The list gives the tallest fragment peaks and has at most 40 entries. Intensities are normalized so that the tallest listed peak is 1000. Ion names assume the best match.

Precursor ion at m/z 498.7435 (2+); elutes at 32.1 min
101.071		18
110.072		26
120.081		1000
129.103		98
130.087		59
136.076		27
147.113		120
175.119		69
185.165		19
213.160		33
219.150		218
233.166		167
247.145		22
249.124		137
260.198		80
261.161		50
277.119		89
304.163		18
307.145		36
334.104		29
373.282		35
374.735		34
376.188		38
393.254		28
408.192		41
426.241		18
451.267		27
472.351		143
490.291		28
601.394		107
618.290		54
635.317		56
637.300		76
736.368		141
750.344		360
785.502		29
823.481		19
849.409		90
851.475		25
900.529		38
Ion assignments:
mz,ion
175.119,y1
304.163,y2
635.317,y4
750.344,y5
849.409,y6
247.145,b2
618.290,y4-NH3
219.150,a2
334.104,int DW(+31.99)
120.081,F immonium
Rank 1: FVDW(+31.99)IER, 90%
Elemental formula: C46H65N11O14
Protein: Plasminogen (Plg, P20918)
Protein positions: 801-807
Protein's organism: Mus musculus
Neutral mass: 995.472 Da
Residues the ladder does not order: W4-I5

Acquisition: The sample comes from Mus musculus. The sample: material: blood plasma. Proteolysis was carried out with trypsin. Method used for fragmentation: HCD.